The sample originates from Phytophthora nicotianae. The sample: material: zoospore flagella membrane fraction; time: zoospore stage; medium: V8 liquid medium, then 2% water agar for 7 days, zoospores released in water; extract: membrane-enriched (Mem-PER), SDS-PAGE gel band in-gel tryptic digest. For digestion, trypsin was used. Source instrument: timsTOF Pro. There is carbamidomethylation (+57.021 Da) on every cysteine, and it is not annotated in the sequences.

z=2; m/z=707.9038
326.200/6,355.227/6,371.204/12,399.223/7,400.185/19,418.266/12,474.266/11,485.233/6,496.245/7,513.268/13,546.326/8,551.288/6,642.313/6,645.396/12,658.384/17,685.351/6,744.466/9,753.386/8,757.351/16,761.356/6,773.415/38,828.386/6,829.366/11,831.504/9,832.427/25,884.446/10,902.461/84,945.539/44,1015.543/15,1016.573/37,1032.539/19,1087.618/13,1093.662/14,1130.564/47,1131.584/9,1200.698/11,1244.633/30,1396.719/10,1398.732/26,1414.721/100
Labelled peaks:
mz,ion
418.266,y(4)
546.326,y(5)
645.396,y(6)
744.466,y(7)
831.504,y(8)
945.539,y(9)
1016.573,y(10)
1087.618,y(11)
1200.698,y(12)
399.223,b(4)
753.386,b(8)-NH3
Potential peptides: {"VDLAANSVVQASLK": "firm, 99%"}
Mods: none; Chemical formula: C61H107N17O21; Precursor mass error: +7.3 ppm; Intensity explained: 22%; Bonds covered: 9 of 13; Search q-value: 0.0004; Source protein: Eukaryotic translation initiation factor 3 subunit M (AM587_10012272, W2MJJ7); Order taken from the database: V1-D2, A11-K14